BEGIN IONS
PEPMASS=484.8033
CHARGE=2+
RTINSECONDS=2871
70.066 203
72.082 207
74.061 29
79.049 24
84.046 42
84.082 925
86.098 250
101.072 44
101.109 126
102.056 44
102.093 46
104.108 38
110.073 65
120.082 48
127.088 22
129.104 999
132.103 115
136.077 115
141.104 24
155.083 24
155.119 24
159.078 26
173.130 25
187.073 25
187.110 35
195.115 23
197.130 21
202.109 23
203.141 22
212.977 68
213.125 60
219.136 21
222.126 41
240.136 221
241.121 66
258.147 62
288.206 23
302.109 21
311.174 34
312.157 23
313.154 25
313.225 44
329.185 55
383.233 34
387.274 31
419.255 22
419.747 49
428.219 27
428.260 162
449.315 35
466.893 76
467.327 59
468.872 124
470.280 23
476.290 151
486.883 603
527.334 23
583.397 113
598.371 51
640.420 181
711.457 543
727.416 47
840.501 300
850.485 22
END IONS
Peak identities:
70.066: Imm-P
72.082: Imm-V
84.046: Imm-E-H2O
84.082: Imm-K-NH3
86.098: Imm-L/I
101.109: a1
102.056: Imm-E
132.103: y1
240.136: b2-H2O
241.121: b2-NH3
258.147: b2
288.206: y2
311.174: b3-H2O
312.157: b3-NH3
329.185: b3
387.274: y3
419.255: b8(2+)
476.290: precursor-NH3(2+)
583.397: y5
640.420: y6
711.457: y7
840.501: y8
Proposed sequence: KEAGPVVRL
Probability: 99%
PTMs: none
Formula: C43H77N13O12
Calculated monoisotopic mass: 967.5815 Da
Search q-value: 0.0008
Source protein: Disks large homolog 3 (DLG3, Q92796)
Protein positions: 204-212
Observed mass: 967.592 Da
Order not fixed by the main ion series: P5-V6

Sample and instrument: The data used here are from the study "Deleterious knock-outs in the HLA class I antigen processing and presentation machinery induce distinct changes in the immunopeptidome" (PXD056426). This sample is of Homo sapiens origin. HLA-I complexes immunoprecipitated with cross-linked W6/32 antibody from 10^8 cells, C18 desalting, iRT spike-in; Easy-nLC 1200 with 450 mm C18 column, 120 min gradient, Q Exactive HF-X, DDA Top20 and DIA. The sample: strain: HAP1; material: cultured cells; extract: HLA class I immunopeptides (W6/32 immunoprecipitation). The experiment did not involve protease digestion of the sample. Fragmentation | HCD.